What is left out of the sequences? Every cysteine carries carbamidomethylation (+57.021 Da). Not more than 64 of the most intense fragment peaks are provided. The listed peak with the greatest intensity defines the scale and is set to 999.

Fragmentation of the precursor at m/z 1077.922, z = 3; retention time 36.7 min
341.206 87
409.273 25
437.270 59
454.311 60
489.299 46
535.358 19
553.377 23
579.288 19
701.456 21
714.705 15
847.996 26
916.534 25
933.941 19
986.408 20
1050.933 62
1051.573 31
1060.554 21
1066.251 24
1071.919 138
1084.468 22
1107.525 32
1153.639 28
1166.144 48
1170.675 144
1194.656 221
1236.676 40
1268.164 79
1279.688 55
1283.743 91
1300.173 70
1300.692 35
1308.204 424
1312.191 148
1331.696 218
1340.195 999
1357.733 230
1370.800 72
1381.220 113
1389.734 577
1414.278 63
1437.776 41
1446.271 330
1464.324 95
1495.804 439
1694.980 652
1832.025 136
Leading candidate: QIVLVGSM[+15.9949]GGTNINHPLNSIGNANILVWKR
Match probability: 90%
Calculated monoisotopic mass: 3230.7346 Da
Intensity explained: 87%
Backbone bonds with an ion: 14 of 29
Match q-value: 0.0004
Measured neutral mass: 3230.744 Da
Marked peaks:
m/z 437.270: b4-NH3
m/z 454.311: b4
m/z 489.299: y3
m/z 535.358: b5-H2O
m/z 553.377: b5
m/z 701.456: y5
m/z 847.996: y15(2+)
m/z 916.534: y16(2+)
m/z 1071.919: precursor-H2O(3+)
m/z 1153.639: y10-NH3
m/z 1166.144: y21(2+)
m/z 1170.675: y10
m/z 1194.656: y22(2+)
m/z 1268.164: y23(2+)
m/z 1283.743: y11
m/z 1308.204: y25-CH4SO(2+)
m/z 1331.696: y25-NH3(2+)
m/z 1340.195: y25(2+)
m/z 1357.733: y26-CH4SO(2+)
m/z 1370.800: y12
m/z 1381.220: y26-NH3(2+)
m/z 1389.734: y26(2+)
m/z 1414.278: y27-CH4SO(2+)
m/z 1437.776: y27-NH3(2+)
m/z 1446.271: y27(2+)
m/z 1495.804: y28(2+)
m/z 1694.980: y15
m/z 1832.025: y16

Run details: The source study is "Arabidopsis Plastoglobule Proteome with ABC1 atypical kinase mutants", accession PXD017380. The sample was prepared from Arabidopsis thaliana. Thylakoids pelleted from leaf homogenate; plastoglobules released by sonication and floated on sucrose, lyophilized; SDS-PAGE, lanes cut into 7 or 9 slices, in-gel trypsin digestion; label-free nano-LC-MS/MS on Q Exactive. Sample details: strain: Col-0; time: 2.5 weeks growth; medium: soil, 16 hour photoperiod. The enzyme used for digestion was trypsin. The instrument in this experiment was Q Exactive.